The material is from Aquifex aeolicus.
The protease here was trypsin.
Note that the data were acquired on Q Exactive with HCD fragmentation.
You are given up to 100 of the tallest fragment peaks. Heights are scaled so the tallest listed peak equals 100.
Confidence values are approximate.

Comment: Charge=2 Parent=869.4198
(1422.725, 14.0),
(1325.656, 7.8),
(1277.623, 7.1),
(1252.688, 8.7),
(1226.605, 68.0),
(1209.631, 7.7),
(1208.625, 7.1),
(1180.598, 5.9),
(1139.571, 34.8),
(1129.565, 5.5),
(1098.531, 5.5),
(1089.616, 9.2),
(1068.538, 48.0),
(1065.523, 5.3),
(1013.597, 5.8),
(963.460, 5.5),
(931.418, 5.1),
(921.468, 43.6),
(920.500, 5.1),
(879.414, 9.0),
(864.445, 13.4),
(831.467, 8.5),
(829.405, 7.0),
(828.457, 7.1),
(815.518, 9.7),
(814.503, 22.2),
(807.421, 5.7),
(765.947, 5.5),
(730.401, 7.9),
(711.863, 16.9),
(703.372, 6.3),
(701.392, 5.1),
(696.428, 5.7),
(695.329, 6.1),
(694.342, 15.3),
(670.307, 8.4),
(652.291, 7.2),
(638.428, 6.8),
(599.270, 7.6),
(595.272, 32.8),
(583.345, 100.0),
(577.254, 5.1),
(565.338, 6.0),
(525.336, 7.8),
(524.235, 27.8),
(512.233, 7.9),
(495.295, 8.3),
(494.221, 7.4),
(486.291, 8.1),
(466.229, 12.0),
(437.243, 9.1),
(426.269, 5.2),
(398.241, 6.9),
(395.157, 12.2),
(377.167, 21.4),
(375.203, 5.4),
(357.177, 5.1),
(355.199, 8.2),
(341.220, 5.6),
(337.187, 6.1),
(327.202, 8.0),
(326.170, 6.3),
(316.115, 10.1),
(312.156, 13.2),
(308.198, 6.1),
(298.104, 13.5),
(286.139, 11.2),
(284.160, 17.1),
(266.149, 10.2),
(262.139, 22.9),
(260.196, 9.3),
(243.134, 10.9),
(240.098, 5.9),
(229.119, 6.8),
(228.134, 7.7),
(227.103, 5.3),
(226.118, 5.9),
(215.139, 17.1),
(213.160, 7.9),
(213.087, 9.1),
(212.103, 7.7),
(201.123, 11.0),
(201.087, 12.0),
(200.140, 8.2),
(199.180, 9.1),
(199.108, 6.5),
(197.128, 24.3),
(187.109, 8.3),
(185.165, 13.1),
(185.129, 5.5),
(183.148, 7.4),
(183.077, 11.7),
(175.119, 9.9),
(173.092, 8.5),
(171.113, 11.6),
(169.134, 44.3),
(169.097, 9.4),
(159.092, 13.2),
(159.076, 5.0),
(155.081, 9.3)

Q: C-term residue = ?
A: K (lysine).

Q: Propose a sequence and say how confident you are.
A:
- EADPVSAFGGIVAFN(+0.98)DK - very high

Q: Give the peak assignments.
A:
173.09 → a2
183.08 → b2-H2O
201.09 → b2
228.13 → internal-GGI
262.14 → y2
266.15 → internal-PVS-H2O
284.16 → internal-PVS
298.10 → b3-H2O
312.16 → internal-DPV
316.12 → b3
327.20 → internal-GGIV
341.22 → internal-GIVA
355.20 → internal-PVSA
375.20 → internal-FGGI
377.17 → y3
395.16 → b4-H2O
494.22 → b5-H2O
512.23 → b5
524.24 → y4
577.25 → y5-H2O
595.27 → y5
599.27 → b6
652.29 → b7-H2O
670.31 → b7
694.34 → y6
711.86 → y14++
807.42 → y7
864.45 → y8
921.47 → y9
931.42 → b10
1068.54 → y10
1139.57 → y11
1226.61 → y12
1422.73 → y14

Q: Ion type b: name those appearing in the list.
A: b2, b3, b5, b6, b7 and b10.

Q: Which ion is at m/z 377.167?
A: m/z 377.167 = y3; the last 3 residues (NDK), charge 1+.

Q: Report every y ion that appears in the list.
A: y2, y3, y4, y5, y6, y7, y8, y9, y10, y11, y12 and y14.

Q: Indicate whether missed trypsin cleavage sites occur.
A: No missed cleavages.